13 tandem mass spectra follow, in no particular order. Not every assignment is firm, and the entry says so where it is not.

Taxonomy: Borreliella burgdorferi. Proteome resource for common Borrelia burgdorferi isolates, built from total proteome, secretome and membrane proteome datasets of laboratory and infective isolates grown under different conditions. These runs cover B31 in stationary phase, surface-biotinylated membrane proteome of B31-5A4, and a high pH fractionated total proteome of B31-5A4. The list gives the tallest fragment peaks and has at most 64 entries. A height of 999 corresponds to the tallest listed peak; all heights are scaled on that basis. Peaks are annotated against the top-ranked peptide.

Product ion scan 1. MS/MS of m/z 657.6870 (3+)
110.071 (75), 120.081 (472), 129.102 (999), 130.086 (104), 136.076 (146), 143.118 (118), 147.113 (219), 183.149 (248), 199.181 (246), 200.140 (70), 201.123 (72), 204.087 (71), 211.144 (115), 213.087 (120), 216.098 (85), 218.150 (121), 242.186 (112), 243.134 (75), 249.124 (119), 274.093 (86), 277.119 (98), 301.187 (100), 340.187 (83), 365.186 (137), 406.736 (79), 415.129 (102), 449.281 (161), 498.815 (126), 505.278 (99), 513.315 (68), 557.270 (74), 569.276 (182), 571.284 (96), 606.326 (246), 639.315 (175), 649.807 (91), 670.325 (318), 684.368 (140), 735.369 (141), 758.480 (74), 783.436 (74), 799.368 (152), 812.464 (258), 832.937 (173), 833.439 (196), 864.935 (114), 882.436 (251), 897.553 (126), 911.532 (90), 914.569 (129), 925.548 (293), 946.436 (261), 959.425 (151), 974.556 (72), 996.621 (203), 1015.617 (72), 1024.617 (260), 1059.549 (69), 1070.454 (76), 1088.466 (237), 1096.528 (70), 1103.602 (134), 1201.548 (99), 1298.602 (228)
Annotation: 120.081 (F immonium) | 129.102 (y1-H2O) | 130.086 (y1-NH3) | 147.113 (y1) | 200.140 (y2-H2O) | 201.123 (y2-NH3) | 218.150 (y2) | 242.186 (b2) | 301.187 (y3-CH4SO) | 365.186 (y3) | 406.736 (b7++) | 505.278 (y5-CH4SO) | 569.276 (y5) | 571.284 (y10-NH3++) | 606.326 (y6-CH4SO) | 670.325 (y6) | 735.369 (y7-CH4SO) | 799.368 (y7) | 812.464 (b7) | 832.937 (y15-CH4SO++) | 833.439 (y15-CH4SO++ M+1) | 864.935 (y15++) | 882.436 (y8-CH4SO) | 897.553 (a8) | 925.548 (b8) | 946.436 (y8) | 996.621 (a9) | 1024.617 (b9)
Ranked matches:
  LKIGRDELVFETGFM(+15.99)AK at M+1 - 0.99
Mods: oxidation on M15 | Measured neutral mass: 1970.039 Da (M+1 peak)

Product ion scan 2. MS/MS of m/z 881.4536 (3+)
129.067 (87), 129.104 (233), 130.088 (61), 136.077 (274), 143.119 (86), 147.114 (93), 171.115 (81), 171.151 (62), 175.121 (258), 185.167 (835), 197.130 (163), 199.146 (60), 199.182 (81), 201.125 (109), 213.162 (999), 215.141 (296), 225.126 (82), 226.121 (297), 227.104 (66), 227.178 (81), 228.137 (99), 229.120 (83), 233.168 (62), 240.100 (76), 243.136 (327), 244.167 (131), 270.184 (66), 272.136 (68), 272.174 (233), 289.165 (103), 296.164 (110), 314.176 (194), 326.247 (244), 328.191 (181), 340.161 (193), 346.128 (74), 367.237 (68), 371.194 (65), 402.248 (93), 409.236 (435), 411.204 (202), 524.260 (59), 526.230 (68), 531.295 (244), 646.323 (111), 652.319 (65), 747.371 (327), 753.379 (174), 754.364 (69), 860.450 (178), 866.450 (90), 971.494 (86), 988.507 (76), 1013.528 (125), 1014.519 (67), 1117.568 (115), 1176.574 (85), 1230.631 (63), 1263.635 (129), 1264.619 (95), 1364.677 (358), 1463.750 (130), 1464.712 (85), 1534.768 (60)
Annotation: 136.077 (Y immonium) | 143.119 (AV-CO internal) | 171.115 (AV internal) | 175.121 (y1) | 185.167 (a2) | 197.130 (IT-H2O internal) | 199.182 (LL-CO internal) | 201.125 (VT internal) | 213.162 (b2) | 215.141 (IT internal) | 226.121 (PQ internal) | 227.178 (LL internal) | 229.120 (DL internal) | 272.174 (y2) | 326.247 (b3) | 328.191 (LVD internal) | 340.161 (PQN internal) | 409.236 (y3) | 411.204 (PQNA internal) | 524.260 (y4) | 652.319 (y5) | 753.379 (y6) | 866.450 (y7) | 1013.528 (y8) | 1014.519 (y8 M+1) | 1176.574 (y9) | 1263.635 (y10) | 1264.619 (y10 M+1) | 1364.677 (y11) | 1463.750 (y12) | 1534.768 (y13)
Ranked matches:
  VLLVDLDPQNAVTSYFITQDHPR at M+1 - 0.40
  VLLVDLDPQN(+0.98)AVTSYFITQDHPR - 0.35
  VLLVDLDPQ(+0.98)NAVTSYFITQDHPR - 0.15
Measured neutral mass: 2641.339 Da (M+1 peak)

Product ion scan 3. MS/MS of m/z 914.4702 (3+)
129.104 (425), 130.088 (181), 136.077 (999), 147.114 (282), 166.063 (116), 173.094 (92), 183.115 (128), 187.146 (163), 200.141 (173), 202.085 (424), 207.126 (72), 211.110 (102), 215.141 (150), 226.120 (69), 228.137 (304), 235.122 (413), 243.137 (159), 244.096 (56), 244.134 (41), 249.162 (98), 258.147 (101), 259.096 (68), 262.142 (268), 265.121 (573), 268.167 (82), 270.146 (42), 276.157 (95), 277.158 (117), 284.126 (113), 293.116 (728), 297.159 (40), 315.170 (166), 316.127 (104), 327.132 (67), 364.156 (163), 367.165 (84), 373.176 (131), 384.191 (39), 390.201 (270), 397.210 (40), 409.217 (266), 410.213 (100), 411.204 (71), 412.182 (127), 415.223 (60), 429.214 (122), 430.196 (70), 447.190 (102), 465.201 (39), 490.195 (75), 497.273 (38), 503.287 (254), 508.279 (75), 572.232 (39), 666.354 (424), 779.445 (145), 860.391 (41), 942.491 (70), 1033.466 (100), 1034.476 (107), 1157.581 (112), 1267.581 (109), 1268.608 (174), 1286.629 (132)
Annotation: none made
Ranked matches: no reliable match
Measured neutral mass: 2740.389 Da

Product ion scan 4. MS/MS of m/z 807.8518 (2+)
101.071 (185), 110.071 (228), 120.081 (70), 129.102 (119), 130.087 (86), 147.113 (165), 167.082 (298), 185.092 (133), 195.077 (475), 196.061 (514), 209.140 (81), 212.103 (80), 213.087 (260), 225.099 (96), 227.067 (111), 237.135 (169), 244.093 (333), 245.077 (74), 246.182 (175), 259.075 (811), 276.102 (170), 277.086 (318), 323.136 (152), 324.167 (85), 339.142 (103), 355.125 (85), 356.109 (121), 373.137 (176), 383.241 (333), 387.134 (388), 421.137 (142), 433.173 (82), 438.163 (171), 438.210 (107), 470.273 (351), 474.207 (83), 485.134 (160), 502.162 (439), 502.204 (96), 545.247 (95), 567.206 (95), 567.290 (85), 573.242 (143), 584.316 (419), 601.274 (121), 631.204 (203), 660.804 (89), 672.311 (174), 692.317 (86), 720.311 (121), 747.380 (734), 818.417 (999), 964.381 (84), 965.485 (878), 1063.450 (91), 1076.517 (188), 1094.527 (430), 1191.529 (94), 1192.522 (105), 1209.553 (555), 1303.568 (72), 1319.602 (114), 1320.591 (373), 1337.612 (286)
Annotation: 101.071 (Q immonium) | 110.071 (H immonium) | 120.081 (F immonium) | 129.102 (y1-H2O) | 130.087 (y1-NH3) | 147.113 (y1) | 209.140 (HV-CO internal) | 213.087 (b2-CH4SO) | 225.099 (SH internal) | 227.067 (DE-H2O internal) | 237.135 (HV internal) | 244.093 (QD internal) | 245.077 (DE internal) | 246.182 (y2) | 259.075 (b2-H2O) | 276.102 (M(+15.99)Q internal) | 277.086 (b2) | 324.167 (SHV internal) | 339.142 (NSH internal) | 355.125 (QDE-H2O internal) | 373.137 (QDE internal) | 383.241 (y3) | 387.134 (b3-H2O) | 438.210 (NSHV internal) | 470.273 (y4) | 502.162 (b4-H2O) | 502.204 (YNSH internal) | 567.290 (y5-NH3) | 584.316 (y5) | 631.204 (b5-H2O) | 660.804 (y11-NH3++) | 747.380 (y6) | 818.417 (y7) | 965.485 (y8) | 1076.517 (y9-H2O) | 1094.527 (y9) | 1192.522 (y10-NH3) | 1209.553 (y10) | 1319.602 (y11-H2O) | 1320.591 (y11-NH3) | 1337.612 (y11)
Ranked matches:
  EM(+15.99)QDEFAYNSHVK at M+1 - 0.99
Mods: oxidation on M2 | Measured neutral mass: 1613.689 Da (M+1 peak)

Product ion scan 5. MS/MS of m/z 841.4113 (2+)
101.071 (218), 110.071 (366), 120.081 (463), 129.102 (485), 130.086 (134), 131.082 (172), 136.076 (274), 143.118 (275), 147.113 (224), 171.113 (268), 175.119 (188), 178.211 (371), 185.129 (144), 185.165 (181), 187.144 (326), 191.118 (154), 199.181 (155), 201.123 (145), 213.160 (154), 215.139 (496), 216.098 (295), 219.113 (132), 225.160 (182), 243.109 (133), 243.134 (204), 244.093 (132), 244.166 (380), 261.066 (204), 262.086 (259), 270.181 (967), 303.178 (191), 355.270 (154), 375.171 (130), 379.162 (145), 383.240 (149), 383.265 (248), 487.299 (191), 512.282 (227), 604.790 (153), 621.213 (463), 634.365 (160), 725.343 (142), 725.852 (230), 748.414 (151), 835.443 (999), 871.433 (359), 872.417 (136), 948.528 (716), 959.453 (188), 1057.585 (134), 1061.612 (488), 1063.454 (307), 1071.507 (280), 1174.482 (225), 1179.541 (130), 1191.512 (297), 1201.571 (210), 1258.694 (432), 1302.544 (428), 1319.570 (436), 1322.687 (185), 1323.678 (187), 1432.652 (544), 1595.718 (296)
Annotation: 101.071 (Q immonium) | 120.081 (F immonium) | 175.119 (y1) | 303.178 (y2) | 487.299 (y4) | 634.365 (y5) | 748.414 (y6) | 835.443 (y7) | 948.528 (y8) | 1061.612 (y9) | 1323.678 (y11)
Ranked matches:
  (+42.01)-GC(+57.02)VN(+0.98)M(+15.99)LISNFALQR - 0.70
  (+42.01)-GC(+57.02)VNM(+15.99)LISNFALQR at M+1 - 0.20
A deamidated peptide is hard to tell from a heavier isotope of the unmodified one.
Measured neutral mass: 1680.808 Da

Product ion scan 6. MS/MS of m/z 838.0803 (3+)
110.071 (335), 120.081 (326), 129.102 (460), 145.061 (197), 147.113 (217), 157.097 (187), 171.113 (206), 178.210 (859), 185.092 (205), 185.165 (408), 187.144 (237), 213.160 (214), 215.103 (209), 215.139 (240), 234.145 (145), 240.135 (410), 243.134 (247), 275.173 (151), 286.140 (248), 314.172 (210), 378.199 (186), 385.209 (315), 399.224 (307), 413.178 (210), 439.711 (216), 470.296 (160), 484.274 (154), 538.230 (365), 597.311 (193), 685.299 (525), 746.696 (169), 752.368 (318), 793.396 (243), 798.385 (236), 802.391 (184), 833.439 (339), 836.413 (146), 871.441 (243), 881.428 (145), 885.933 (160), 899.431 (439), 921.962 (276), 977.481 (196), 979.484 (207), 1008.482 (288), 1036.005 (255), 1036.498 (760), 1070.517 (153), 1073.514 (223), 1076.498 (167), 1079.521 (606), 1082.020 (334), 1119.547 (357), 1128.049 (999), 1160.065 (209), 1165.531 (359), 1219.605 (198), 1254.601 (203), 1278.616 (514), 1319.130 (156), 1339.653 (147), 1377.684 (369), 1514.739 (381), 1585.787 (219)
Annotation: 110.071 (H immonium) | 120.081 (F immonium) | 129.102 (y1-H2O) | 145.061 (GS internal) | 147.113 (y1) | 157.097 (GV internal) | 171.113 (VA internal) | 185.092 (PS internal) | 185.165 (VL-CO internal) | 187.144 (TI-CO internal) | 213.160 (VL internal) | 215.139 (TI internal) | 234.145 (y2) | 243.134 (LE internal) | 378.199 (y4) | 413.178 (PSNN internal) | 538.230 (y5) | 685.299 (y6) | 752.368 (y21+++) | 793.396 (y14++) | 798.385 (y7) | 871.441 (y16++) | 881.428 (y8-H2O) | 899.431 (y8) | 921.962 (y17++) | 979.484 (b10-H2O) | 1036.005 (y19++) | 1036.498 (y9) | 1070.517 (y20-H2O++) | 1079.521 (y20++) | 1128.049 (y21++) | 1165.531 (y10) | 1278.616 (y11) | 1377.684 (y12) | 1514.739 (y13) | 1585.787 (y14)
Ranked matches:
  (+42.01)-TIPSNNTGVAHVLEHTIFC(+57.02)GSSK at M+1 - 0.99
Mods: acetylation on the N-terminus and carbamidomethylation on C19 | Measured neutral mass: 2511.219 Da (M+1 peak)

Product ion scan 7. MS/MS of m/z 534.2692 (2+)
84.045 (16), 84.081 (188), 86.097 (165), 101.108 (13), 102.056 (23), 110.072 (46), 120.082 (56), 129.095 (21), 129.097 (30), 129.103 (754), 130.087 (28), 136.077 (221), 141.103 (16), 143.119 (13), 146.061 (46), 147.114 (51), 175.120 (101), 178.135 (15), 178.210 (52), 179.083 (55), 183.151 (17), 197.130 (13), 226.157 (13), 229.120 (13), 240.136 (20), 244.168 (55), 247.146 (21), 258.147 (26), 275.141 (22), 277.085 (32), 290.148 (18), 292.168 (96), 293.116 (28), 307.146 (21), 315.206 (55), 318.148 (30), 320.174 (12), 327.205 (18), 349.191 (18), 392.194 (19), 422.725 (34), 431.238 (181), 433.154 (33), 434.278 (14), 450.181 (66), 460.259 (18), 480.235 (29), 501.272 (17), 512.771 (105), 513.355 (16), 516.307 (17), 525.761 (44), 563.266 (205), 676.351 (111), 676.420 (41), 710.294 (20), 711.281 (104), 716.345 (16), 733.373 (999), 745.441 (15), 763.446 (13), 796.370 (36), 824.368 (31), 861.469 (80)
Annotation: 84.081 (K-NH3 immonium) | 86.097 (L/I immonium) | 101.108 (K immonium) | 136.077 (Y immonium) | 175.120 (y1) | 290.148 (y2) | 422.725 (y7-NH3++) | 431.238 (y7++) | 433.154 (y3-NH3) | 450.181 (y3) | 563.266 (y4) | 676.351 (y5) | 716.345 (y6-NH3) | 733.373 (y6) | 861.469 (y7)
Ranked matches:
  (+42.01)-YKGIIC(+57.02)DR at M+1 - 0.90
Mods: acetylation on the N-terminus and carbamidomethylation on C6 | Measured neutral mass: 1066.524 Da (M+1 peak)

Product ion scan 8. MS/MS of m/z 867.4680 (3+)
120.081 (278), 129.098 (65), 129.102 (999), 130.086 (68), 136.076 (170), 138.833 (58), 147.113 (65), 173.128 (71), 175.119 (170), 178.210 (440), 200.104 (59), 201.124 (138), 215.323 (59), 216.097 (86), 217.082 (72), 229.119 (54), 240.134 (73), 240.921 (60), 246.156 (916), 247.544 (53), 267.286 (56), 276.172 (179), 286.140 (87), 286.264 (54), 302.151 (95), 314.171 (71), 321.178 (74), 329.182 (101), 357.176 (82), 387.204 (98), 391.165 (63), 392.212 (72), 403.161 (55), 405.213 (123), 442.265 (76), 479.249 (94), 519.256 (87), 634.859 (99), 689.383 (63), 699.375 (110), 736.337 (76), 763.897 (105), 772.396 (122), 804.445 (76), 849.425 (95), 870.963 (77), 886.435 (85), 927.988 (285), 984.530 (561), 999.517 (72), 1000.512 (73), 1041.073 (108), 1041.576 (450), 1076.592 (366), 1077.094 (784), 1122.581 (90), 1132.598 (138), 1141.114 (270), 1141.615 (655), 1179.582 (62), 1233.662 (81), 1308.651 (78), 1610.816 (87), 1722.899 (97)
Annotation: none made
Ranked matches: no confident match
Measured neutral mass: 2599.382 Da

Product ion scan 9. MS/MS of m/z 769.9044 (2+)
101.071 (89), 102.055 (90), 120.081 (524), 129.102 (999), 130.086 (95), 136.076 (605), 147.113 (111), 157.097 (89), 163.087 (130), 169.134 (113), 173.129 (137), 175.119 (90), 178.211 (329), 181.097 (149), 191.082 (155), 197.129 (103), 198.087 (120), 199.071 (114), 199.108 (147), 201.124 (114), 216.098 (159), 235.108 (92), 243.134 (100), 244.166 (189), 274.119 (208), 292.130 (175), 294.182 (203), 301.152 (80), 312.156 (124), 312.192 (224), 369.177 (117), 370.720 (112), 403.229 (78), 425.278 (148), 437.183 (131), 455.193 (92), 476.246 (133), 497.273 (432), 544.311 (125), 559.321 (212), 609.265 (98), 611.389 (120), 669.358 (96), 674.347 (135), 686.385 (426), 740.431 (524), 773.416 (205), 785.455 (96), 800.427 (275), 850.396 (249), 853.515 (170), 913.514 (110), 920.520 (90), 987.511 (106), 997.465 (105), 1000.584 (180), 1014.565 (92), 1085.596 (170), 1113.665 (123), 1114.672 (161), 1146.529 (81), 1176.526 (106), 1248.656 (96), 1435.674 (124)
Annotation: 120.081 (F immonium) | 129.102 (y1-H2O) | 130.086 (y1-NH3) | 136.076 (Y immonium) | 147.113 (y1) | 476.246 (y4) | 669.358 (y6-NH3) | 686.385 (y6) | 800.427 (y7) | 913.514 (y8) | 1014.565 (y9) | 1085.596 (y10) | 1248.656 (y11)
Ranked matches:
  (+42.01)-FTYATLNPINTNK - 0.90
Mods: acetylation on the N-terminus | Measured neutral mass: 1537.794 Da

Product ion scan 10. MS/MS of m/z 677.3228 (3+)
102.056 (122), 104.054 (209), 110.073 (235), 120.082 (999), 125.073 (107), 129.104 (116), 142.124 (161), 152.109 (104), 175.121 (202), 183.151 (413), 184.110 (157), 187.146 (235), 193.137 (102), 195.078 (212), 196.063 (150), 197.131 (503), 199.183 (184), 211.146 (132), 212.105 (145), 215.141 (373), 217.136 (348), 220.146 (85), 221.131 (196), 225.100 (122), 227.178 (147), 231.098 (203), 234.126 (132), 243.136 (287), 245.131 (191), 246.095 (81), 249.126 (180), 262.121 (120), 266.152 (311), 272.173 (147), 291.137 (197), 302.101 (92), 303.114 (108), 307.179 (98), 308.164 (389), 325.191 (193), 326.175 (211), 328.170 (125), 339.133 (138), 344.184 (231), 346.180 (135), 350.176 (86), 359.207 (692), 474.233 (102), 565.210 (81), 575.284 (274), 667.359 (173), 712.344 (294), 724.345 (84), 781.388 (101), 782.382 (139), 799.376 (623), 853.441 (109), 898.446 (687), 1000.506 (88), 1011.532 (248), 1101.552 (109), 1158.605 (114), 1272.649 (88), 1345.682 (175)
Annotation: 102.056 (E immonium) | 104.054 (M immonium) | 110.073 (H immonium) | 120.082 (F immonium) | 175.121 (y1) | 183.151 (PI-CO internal) | 184.110 (a2) | 195.078 (b2-NH3) | 211.146 (PI internal) | 212.105 (b2) | 215.141 (IE-CO internal) | 225.100 (SH internal) | 234.126 (NF-CO internal) | 243.136 (IE internal) | 246.095 (MN internal) | 262.121 (NF internal) | 272.173 (y2) | 302.101 (EDG internal) | 303.114 (GMN internal) | 307.179 (b3-H2O) | 308.164 (b3-NH3) | 325.191 (b3) | 359.207 (y3) | 474.233 (y4) | 575.284 (y5) | 712.344 (y6) | 799.376 (y7) | 898.446 (y8) | 1011.532 (y9) | 1158.605 (y10) | 1272.649 (y11)
Ranked matches:
  NPIEDGMNFIVSHTDSPR at M+1 - 0.80
  NPIEDGMN(+0.98)FIVSHTDSPR - 0.05
Measured neutral mass: 2028.947 Da (M+1 peak)

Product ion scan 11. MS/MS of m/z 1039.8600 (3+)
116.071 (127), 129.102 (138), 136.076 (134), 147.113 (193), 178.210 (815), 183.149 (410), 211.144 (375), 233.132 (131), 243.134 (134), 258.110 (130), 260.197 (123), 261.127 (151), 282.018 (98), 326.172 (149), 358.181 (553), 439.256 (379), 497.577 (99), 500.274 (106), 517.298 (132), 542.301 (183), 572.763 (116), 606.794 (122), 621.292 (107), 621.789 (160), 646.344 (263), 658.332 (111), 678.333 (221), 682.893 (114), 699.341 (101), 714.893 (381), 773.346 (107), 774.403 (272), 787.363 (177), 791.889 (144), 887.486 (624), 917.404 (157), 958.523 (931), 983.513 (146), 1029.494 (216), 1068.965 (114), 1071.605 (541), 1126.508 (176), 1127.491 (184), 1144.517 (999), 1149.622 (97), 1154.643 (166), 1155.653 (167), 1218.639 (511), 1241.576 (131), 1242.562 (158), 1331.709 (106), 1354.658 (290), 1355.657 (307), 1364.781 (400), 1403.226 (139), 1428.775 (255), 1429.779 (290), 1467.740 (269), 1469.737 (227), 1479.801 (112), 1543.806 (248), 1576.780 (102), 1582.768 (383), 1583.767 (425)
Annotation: none made
Ranked matches: unassigned
Measured neutral mass: 3116.558 Da

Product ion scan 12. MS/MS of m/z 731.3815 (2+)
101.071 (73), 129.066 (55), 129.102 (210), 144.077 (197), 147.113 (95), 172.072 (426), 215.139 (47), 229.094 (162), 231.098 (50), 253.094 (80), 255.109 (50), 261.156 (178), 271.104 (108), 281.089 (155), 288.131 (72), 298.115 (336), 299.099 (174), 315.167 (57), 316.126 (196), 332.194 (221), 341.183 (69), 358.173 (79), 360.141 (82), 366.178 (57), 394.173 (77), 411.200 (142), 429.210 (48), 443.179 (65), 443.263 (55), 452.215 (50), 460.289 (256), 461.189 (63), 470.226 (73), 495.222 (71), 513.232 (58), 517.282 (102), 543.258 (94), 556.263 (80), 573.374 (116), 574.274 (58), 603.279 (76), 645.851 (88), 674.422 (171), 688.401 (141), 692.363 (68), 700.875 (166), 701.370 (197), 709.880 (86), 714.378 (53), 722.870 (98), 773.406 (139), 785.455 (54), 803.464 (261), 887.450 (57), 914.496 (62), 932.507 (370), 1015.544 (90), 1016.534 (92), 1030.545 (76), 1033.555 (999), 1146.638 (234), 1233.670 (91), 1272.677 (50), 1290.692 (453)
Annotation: 129.102 (y1-H2O) | 147.113 (y1) | 215.139 (IT internal) | 231.098 (TE internal) | 261.156 (y2) | 315.167 (y3-NH3) | 332.194 (y3) | 360.141 (TEE internal) | 443.263 (y4-NH3) | 460.289 (y4) | 461.189 (TEET internal) | 517.282 (y9++) | 573.374 (y5) | 645.851 (y12++) | 674.422 (y6) | 722.870 (precursor-NH3++) | 785.455 (y7-H2O) | 803.464 (y7) | 914.496 (y8-H2O) | 932.507 (y8) | 1015.544 (y9-H2O) | 1016.534 (y9-NH3) | 1033.555 (y9) | 1146.638 (y10) | 1233.670 (y11) | 1272.677 (y12-H2O) | 1290.692 (y12)
Ranked matches:
  (+42.01)-Q(+0.98)GSITEETLKANK - 0.90
Mods: acetylation on the N-terminus and deamidation on Q1 | Measured neutral mass: 1460.748 Da

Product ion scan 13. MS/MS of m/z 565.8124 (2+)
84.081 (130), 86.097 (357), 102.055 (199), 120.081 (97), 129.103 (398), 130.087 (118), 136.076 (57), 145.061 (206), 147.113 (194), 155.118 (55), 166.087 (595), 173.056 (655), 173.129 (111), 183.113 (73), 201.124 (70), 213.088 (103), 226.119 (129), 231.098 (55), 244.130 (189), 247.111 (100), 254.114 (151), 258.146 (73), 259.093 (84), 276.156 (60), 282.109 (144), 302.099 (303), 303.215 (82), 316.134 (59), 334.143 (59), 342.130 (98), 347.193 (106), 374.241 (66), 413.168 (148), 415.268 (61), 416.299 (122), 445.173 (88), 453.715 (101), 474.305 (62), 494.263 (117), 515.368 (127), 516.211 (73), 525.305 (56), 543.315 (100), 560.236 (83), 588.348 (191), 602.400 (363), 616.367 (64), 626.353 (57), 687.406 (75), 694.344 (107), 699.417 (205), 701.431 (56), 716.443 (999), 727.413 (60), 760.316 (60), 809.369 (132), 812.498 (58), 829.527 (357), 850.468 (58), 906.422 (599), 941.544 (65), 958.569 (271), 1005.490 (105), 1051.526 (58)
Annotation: 84.081 (K-NH3 immonium) | 86.097 (L/I immonium) | 102.055 (E immonium) | 129.103 (y1-H2O) | 130.087 (y1-NH3) | 147.113 (y1) | 303.215 (y2) | 415.268 (y7++) | 416.299 (y3) | 515.368 (y4) | 602.400 (y5) | 699.417 (y6-NH3) | 716.443 (y6) | 812.498 (y7-NH3) | 829.527 (y7) | 941.544 (y8-NH3) | 958.569 (y8)
Ranked matches:
  (+42.01)-EEINSVLRK at M+1 - 0.90
Mods: acetylation on the N-terminus | Measured neutral mass: 1129.610 Da (M+1 peak)